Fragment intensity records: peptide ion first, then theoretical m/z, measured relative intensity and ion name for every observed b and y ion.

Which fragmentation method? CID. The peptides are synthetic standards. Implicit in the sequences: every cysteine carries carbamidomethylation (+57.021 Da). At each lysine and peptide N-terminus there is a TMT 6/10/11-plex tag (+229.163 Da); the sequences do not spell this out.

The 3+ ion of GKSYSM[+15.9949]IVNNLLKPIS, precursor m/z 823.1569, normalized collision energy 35
316.187 14 y_3
447.776 5 b_4++
491.292 5 b_5++
564.810 29 b_6++
621.352 38 b_7++
670.429 5 y_10++
670.886 57 b_8++
673.445 52 y_4
727.908 43 b_9++
731.482 10 b_3
743.947 10 y_11++
784.929 62 b_10++
786.529 86 y_5
787.463 33 y_12++
841.471 76 b_11++
898.013 52 b_12++
899.613 29 y_6
1013.656 19 y_7
1076.642 100 b_13++
1125.168 5 b_14++
1127.699 29 y_8
1128.612 19 b_6
1226.767 10 y_9
1241.696 5 b_7
1340.765 5 b_8

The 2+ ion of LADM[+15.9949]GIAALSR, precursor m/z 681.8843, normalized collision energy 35
262.151 1 y_2
315.700 8 y_6++
343.254 17 b_1
344.211 3 y_7++
375.235 2 y_3
414.291 8 b_2
446.272 3 y_4
475.242 2 y_9++
517.309 7 y_5
529.318 100 b_3
630.393 3 y_6
687.415 5 y_7
733.375 4 b_5
834.450 44 y_8
846.459 6 b_6
917.496 5 b_7
949.477 6 y_9
988.534 7 b_8
1020.514 12 y_10
1101.618 4 b_9
1188.650 5 b_10

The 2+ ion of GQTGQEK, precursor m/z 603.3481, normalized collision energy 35
287.192 25 b_1
376.276 100 y_1
415.250 46 b_2
460.256 1 y_6++
505.318 35 y_2
516.298 39 b_3
573.319 24 b_4
633.377 17 y_3
690.398 71 y_4
701.378 29 b_5
791.446 70 y_5
830.421 91 b_6
919.505 18 y_6

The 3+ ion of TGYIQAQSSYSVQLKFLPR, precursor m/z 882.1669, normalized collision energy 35
331.218 17 b_1
385.256 8 y_3
388.239 17 b_2
532.324 25 y_4
551.303 50 b_3
565.866 17 y_7++
615.400 17 y_8++
658.916 17 y_9++
664.387 33 b_4
740.448 42 y_10++
783.964 33 y_11++
792.445 50 b_5
827.480 42 y_12++
863.482 100 b_6
889.582 17 y_5
891.509 8 y_13++
927.028 50 y_14++
991.057 83 y_15++
991.541 67 b_7
1002.666 17 y_6
1047.599 33 y_16++
1057.088 42 b_15++
1078.573 17 b_8
1129.131 33 y_17++
1130.725 92 y_7
1157.641 58 y_18++
1165.605 17 b_9
1187.165 42 b_17++
1229.793 8 y_8
1235.691 42 b_18++
1316.825 33 y_9
1479.889 8 y_10

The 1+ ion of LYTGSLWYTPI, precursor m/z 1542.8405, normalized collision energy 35
506.318 2 b_2
607.365 2 b_3
664.387 3 b_4
751.419 9 b_5
864.503 25 b_6
1050.582 34 b_7
1213.646 52 b_8
1314.693 100 b_9
1411.746 3 b_10

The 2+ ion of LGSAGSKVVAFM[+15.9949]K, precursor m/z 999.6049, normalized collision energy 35
343.254 15 b_1
376.276 33 y_1
400.276 9 b_2
487.308 17 b_3
523.311 12 y_2
530.332 12 b_7++
558.345 21 b_4
579.866 11 b_8++
615.366 17 b_5
629.400 23 b_9++
648.909 2 y_7++
664.919 26 b_10++
670.380 21 y_3
692.425 6 y_8++
702.398 12 b_6
720.936 16 y_9++
738.453 40 b_11++
741.417 39 y_4
756.455 9 y_10++
799.971 6 y_11++
811.971 14 b_12++
828.481 25 y_12++
840.485 25 y_5
939.553 22 y_6
1059.656 49 b_7
1158.725 73 b_8
1257.793 100 b_9
1296.811 6 y_7
1328.830 65 b_10
1383.843 5 y_8
1440.865 21 y_9
1475.899 56 b_11
1511.902 7 y_10
1598.934 3 y_11
1622.934 10 b_12
1655.955 16 y_12

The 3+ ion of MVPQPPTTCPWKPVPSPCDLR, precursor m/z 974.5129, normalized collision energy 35
288.203 8 y_2
361.211 18 b_1
460.279 36 b_2
557.332 5 b_3
563.261 1 y_4
660.313 4 y_5
685.390 25 b_4
699.392 5 y_10++
747.345 2 y_6
782.443 3 b_5
792.432 1 y_11++
840.958 13 y_12++
844.398 25 y_7
879.496 2 b_6
920.974 8 y_13++
941.510 48 b_12++
943.467 8 y_8
980.544 1 b_7
990.036 2 b_13++
1022.021 4 y_15++
1039.570 15 b_14++
1040.519 68 y_9
1070.548 7 y_16++
1081.591 3 b_8
1088.097 3 b_15++
1119.074 100 y_17++
1131.613 5 b_16++
1180.139 1 b_17++
1183.103 2 y_18++
1231.630 89 y_19++
1241.622 6 b_9
1260.154 1 b_18++
1281.164 13 y_20++
1317.668 55 b_19++
1338.675 2 b_10
1374.210 4 b_20++
1397.777 4 y_10
1524.754 3 b_11
1680.909 5 y_12
1882.012 1 b_12